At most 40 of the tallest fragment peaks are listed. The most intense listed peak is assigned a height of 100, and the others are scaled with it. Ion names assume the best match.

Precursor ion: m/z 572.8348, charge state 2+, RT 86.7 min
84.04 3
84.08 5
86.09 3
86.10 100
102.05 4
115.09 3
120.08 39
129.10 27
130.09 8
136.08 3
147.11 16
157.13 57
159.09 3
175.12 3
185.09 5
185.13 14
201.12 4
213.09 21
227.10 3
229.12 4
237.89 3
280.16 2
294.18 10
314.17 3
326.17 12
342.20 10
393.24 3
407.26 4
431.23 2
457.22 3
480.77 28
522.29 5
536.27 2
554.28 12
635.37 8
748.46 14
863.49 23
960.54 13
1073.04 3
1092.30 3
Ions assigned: 86.10 (imm L/I), 157.13 (a2), 120.08 (imm F), 480.77 (y8++), 129.10 (y1-H2O), 863.49 (y7), 213.09 (int(PD)), 147.11 (y1), 185.13 (b2), 748.46 (y6), 960.54 (y8), 326.17 (int(LPD)), 554.28 (int(PDLLD)), 342.20 (int(DLL)), 294.18 (y2), 130.09 (y1-NH3), 635.37 (y5), 185.09 (int(PD-CO)), 84.08 (imm K-NH3), 522.29 (y4), 229.12 (int(DL)), 201.12 (int(DL-CO)), 407.26 (y3)
Top hit: ALPDLLDLFK (confidence 99%)
PTMs: none
Elemental formula: C55H89N11O15
Error: +0.9 ppm
Explained intensity: 90%
Bonds covered: 8 of 9
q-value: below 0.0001
Species: Phaeodactylum tricornutum
Neutral mass: 1143.655 Da
Residues whose order the peaks leave open: A1-L2

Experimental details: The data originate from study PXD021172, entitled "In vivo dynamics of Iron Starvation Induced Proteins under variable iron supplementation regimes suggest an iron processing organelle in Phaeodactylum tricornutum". Biological source: Phaeodactylum tricornutum. Proteins were digested with trypsin. Measured on Q Exactive Plus.